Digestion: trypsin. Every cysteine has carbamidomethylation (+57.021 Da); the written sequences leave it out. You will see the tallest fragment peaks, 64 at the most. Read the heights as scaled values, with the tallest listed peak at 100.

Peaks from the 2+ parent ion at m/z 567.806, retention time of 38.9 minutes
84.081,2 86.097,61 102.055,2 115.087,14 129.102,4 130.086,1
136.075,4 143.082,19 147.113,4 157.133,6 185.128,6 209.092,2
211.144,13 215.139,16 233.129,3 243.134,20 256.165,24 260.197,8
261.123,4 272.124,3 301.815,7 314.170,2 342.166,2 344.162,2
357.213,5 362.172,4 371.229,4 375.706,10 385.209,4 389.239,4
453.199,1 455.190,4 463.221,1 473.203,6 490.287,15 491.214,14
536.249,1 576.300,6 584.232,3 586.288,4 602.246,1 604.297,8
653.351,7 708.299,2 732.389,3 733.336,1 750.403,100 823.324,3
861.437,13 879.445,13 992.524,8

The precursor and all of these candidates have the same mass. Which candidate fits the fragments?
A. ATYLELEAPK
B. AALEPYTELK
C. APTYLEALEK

Selected: B, AALEPYTELK. A count of matched b and y ions gives 1 for A, 12 for B and 2 for C.

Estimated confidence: 99%
Annotation:
750.403 y6
86.097 immonium L/I
256.165 b3
243.134 internal LE
143.082 b2
215.139 internal LE-CO
490.287 y4
115.087 a2
491.214 internal EPYT
879.445 y7
861.437 y7-H2O
375.706 y6 2+
604.297 internal PYTEL
992.524 y8
260.197 y2
653.351 y5
185.128 internal AL
157.133 internal AL-CO
357.213 a4
385.209 b4
147.113 y1
389.239 y3
362.172 internal PYT
261.123 internal PY
129.102 y1-H2O
371.229 y3-H2O
136.075 immonium Y
233.129 internal PY-CO
732.389 y6-H2O
102.055 immonium E
314.170 internal ALE
84.081 immonium K-NH3
344.162 internal PYT-H2O
130.086 y1-NH3